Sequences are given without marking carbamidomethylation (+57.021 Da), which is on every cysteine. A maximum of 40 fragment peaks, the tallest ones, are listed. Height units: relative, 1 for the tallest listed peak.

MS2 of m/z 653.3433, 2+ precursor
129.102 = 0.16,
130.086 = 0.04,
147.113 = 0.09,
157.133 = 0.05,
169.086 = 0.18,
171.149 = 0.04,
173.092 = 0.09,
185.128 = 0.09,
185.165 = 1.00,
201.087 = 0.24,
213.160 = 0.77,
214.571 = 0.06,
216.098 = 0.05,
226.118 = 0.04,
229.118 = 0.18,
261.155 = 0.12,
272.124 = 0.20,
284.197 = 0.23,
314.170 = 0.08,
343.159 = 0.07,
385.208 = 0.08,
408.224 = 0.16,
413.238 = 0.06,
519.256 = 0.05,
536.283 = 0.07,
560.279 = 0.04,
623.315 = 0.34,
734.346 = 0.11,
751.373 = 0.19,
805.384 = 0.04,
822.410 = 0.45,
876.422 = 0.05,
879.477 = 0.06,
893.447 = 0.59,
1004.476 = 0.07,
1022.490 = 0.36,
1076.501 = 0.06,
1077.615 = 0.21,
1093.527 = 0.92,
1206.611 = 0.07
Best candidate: VLAEAAQSQFNK
Confidence in the match: firm
Could also be: -
Modifications: none
Chemical formula: C57H92N16O19
Intensity explained: 90%
Cleavages seen: 11 of 11
Neutral mass: 1304.672 Da
Residues whose order the peaks leave open: none
Peak assignments:
185.165  a2
1093.527  y10
213.160  b2
893.447  y8
822.410  y7
1022.490  y9
623.315  y5
201.087  int(AE)
284.197  b3
272.124  int(AEA)
751.373  y6
408.224  y3
129.102  y1-H2O
261.155  y2
734.346  y6-NH3
173.092  int(AE-CO)
147.113  y1
185.128  int(LA)
385.208  int(LAEA)
314.170  int(LAE)
536.283  y4
343.159  int(AEAA)
1206.611  y11
1004.476  y9-H2O
1076.501  y10-NH3
413.238  b4
216.098  int(QS)
876.422  y8-NH3
157.133  int(LA-CO)
519.256  y4-NH3
805.384  y7-NH3
130.086  y1-NH3

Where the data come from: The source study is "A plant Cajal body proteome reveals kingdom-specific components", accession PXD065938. Derived from Nicotiana benthamiana. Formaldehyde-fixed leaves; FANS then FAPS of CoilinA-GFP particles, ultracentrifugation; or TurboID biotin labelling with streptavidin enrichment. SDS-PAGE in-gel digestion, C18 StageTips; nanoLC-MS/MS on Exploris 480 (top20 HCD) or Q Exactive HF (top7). Recorded for this sample: material: leaf; extract: streptavidin-enriched biotinylated proteins; treatment: biotin labelling; method: Q Exactive HF, top7; pooled peak list. The sample was digested using trypsin. Peaks come from MaxQuant's processed lists, in which most multiply charged fragments are given as 1+.